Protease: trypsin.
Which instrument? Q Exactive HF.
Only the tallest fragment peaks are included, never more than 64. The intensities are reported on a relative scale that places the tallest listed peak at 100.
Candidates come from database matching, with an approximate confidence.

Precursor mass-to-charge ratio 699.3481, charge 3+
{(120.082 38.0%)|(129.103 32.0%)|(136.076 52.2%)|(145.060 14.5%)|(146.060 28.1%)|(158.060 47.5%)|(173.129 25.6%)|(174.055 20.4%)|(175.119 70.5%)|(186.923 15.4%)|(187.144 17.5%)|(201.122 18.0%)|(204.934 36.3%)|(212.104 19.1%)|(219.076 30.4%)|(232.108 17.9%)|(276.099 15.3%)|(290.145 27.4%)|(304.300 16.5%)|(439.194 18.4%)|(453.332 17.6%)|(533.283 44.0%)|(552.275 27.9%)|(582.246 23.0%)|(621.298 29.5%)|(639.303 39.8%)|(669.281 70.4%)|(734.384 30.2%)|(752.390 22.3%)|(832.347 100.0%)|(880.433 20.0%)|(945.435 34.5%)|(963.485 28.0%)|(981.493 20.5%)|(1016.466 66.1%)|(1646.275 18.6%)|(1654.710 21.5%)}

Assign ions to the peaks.
y1 = 175.119, y2 = 290.145, y4 = 582.246, y5 = 669.281, y6 = 832.347, y7 = 945.435, y8 = 1016.466, b4 = 439.194, b5 = 552.275, b6 = 639.303, b7 = 752.390, b9 = 981.493, b6-H2O = 621.298, b7-H2O = 734.384, b9-H2O = 963.485, int(LS-CO) = 173.129, int(LS) = 201.122, imm(Y) = 136.076

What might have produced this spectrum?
{"TAHELSLQTVAIYSYEDR": "99%"}

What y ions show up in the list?
y1, y2, y4, y5, y6, y7 and y8.